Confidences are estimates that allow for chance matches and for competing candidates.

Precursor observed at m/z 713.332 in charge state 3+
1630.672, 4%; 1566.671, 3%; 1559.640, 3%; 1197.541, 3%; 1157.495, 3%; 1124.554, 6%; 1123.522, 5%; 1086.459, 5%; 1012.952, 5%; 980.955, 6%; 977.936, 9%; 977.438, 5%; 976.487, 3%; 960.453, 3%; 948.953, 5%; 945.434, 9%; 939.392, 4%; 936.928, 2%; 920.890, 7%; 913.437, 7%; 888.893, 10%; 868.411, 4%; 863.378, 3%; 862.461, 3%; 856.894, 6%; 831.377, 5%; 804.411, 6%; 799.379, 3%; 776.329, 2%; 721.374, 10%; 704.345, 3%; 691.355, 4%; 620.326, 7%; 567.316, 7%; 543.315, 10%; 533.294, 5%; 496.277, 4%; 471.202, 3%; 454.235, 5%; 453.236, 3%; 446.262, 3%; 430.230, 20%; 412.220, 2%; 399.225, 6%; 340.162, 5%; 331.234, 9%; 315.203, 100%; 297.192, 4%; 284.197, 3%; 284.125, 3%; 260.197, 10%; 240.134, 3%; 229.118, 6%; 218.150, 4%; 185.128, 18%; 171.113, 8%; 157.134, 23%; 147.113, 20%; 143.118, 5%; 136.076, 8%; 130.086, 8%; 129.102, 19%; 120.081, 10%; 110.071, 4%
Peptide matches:
1. LALDM[+15.9949]ERDYFM[+15.9949]TSSDALK (secure, 99%)
PTMs: oxidation on M5 and oxidation on M11
Calculated monoisotopic mass: 2136.9708 Da
Precursor neutral mass: 2136.974 Da
Stretches of unproven order: M5-D8, Y9-F10
Ion assignments: 147.11 -> y1; 260.20 -> y2; 331.23 -> y3; 446.26 -> y4; 533.29 -> y5; 620.33 -> y6; 721.37 -> y7; 868.41 -> y8; 863.38 -> y14²⁺; 920.89 -> y15²⁺; 977.44 -> y16²⁺; 1012.95 -> y17²⁺; 185.13 -> b2; 960.45 -> b8; 129.10 -> y1-H2O; 130.09 -> y1-NH3; 704.35 -> y7-NH3; 804.41 -> y8-CH4SO; 831.38 -> y14-CH4SO²⁺; 888.89 -> y15-CH4SO²⁺; 945.43 -> y16-CH4SO²⁺; 980.96 -> y17-CH4SO²⁺; 496.28 -> b5-CH4SO; 157.13 -> a2; 120.08 -> F immonium; 136.08 -> Y immonium; 977.94 -> y16²⁺ 13C

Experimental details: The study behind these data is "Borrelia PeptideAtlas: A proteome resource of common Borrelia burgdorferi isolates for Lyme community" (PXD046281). This sample is of Borreliella burgdorferi origin. Experimental condition: run type: fraction series; strain: B31-5A4; extract: total proteome, high pH reversed-phase fractionation; fraction: fraction 14.